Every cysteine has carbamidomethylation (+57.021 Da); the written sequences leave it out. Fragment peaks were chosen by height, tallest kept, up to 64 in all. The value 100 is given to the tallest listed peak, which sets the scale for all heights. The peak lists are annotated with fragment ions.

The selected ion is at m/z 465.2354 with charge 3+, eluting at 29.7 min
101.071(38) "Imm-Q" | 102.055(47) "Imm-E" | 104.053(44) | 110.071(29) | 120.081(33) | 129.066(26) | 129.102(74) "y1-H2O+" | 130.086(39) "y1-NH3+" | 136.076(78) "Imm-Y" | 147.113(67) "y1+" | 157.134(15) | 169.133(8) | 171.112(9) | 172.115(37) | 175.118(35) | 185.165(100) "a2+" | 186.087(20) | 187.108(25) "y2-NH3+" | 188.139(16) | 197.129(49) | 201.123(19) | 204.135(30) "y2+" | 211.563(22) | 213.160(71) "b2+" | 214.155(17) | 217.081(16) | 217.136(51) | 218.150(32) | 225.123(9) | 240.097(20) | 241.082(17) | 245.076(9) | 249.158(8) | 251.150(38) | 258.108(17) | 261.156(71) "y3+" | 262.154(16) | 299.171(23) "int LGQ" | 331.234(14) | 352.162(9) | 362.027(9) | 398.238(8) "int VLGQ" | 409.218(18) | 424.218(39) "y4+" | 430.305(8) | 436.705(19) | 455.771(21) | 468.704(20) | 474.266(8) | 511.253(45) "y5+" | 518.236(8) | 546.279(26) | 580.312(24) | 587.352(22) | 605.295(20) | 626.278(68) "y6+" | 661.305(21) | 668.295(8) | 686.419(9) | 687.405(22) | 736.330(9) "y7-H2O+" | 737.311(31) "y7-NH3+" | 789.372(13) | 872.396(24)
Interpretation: IVLGQEQDSYGGK
Confidence in the match: 99%
Modified residues: none; Calculated monoisotopic mass: 1392.6885 Da; Explained intensity: 48%; Cleavages seen: 7 of 12; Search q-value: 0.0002; Source protein: Serum amyloid P-component (APCS, P02743); Observed mass: 1392.684 Da; Order not fixed by the main ion series: I1-V2, L3-Q7

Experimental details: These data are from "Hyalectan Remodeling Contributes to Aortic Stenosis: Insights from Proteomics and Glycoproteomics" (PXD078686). The analysed material came from Homo sapiens. The sample: material: aortic valve leaflet; extract: 4 M guanidine hydrochloride extract (core matrisome), deglycosylated. The protease used was trypsin. Mass spectrometer Q Exactive HF, fragmentation HCD.